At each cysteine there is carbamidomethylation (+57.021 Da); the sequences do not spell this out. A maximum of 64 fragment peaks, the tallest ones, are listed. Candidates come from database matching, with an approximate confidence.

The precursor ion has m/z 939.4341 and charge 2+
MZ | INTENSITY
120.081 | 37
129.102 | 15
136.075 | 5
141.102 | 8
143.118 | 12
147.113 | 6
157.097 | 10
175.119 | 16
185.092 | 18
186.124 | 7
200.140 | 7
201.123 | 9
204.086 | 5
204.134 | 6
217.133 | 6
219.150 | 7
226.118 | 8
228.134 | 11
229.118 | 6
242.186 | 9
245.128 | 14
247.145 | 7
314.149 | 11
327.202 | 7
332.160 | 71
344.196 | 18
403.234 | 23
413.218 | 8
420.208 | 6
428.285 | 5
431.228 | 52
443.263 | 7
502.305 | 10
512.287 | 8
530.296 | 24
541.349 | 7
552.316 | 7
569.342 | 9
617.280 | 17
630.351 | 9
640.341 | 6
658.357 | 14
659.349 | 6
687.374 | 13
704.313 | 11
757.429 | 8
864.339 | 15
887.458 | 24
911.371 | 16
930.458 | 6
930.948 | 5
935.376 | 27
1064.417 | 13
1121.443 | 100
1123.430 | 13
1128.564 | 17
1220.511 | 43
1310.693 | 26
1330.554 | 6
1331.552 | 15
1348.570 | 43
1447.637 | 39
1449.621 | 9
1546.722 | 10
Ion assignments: 120.081 is Imm-F, 157.097 is a2, 175.119 is y1, 185.092 is b2, 200.140 is internal-VQ-CO, 217.133 is internal-PF-CO, 219.150 is internal-FV-CO, 228.134 is internal-VQ, 245.128 is internal-PF, 247.145 is internal-FV, 314.149 is b3-H2O, 327.202 is internal-VVQ, 332.160 is b3, 344.196 is internal-PFV, 403.234 is a4, 413.218 is b4-H2O, 431.228 is b4, 443.263 is internal-PFVV, 502.305 is a5, 512.287 is b5-H2O, 530.296 is b5, 617.280 is y5, 640.341 is b6-H2O, 658.357 is b6, 704.313 is y6, 757.429 is b7, 864.339 is y7, 935.376 is y8, 1064.417 is y9, 1121.443 is y10, 1220.511 is y11, 1330.554 is y12-H2O, 1331.552 is y12-NH3, 1348.570 is y12, 1447.637 is y13
Peptide candidates:
#1 SPFVVQVGEACSPNACR, probability 0.99
PTMs: only the fixed ones
Elemental formula: C78H124N24O26S2
Calculated monoisotopic mass: 1876.8560 Da
Intensity explained: 72%
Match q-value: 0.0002
From protein: Filamin B (FLNB, A0A5F5PVA4)
Organism: Equus caballus

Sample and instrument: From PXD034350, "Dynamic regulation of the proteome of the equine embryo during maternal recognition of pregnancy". Organism(s): Equus caballus. Experimental condition: material: embryo (conceptus). The digestion used trypsin. Fragmentation: HCD; instrument: Q Exactive HF.